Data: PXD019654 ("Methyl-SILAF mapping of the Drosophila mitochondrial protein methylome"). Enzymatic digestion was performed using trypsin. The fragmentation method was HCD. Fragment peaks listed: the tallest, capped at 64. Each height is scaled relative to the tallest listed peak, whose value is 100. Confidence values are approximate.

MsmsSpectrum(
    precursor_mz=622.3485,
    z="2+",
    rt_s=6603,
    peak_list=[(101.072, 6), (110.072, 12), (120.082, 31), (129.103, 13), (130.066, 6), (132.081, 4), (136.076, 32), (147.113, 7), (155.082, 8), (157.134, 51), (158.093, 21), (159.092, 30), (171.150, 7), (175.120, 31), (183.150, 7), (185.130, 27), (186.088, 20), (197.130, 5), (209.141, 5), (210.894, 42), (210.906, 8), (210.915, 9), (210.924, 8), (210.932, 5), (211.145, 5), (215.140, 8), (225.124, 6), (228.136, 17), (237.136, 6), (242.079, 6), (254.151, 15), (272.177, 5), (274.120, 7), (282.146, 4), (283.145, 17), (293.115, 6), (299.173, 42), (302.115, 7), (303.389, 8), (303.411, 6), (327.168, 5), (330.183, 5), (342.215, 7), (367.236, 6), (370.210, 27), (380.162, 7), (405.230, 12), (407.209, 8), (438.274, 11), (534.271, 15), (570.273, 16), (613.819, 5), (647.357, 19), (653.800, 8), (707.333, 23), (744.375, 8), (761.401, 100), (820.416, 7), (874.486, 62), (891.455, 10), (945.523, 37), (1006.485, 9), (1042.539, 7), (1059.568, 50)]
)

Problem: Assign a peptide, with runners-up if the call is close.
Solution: ALNAINLEMVR
ID confidence: 99%
Close rivals: none in contention

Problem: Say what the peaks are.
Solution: a(2) at 157.134, y(1)-NH3 at 158.093, y(1) at 175.120, b(2) at 185.130, int(NA) at 186.088, int(LN) at 228.136, b(3)-NH3 at 282.146, b(3) at 299.173, a(4) at 342.215, b(4) at 370.210, y(3) at 405.230, y(4) at 534.271, y(5) at 647.357, y(6)-NH3 at 744.375, y(6) at 761.401, y(7) at 874.486, y(8) at 945.523, y(9)-NH3 at 1042.539, y(9) at 1059.568

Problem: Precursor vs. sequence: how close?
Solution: The computed m/z is 622.3450; the error is therefore +5.6 ppm.

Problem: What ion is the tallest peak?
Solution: At m/z 761.401: y(6), corresponding to the last 6 residues (NLEMVR), charge 1+.

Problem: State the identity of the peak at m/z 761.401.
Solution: The signal at m/z 761.401 corresponds to y(6), namely the last 6 residues (NLEMVR), charge 1+.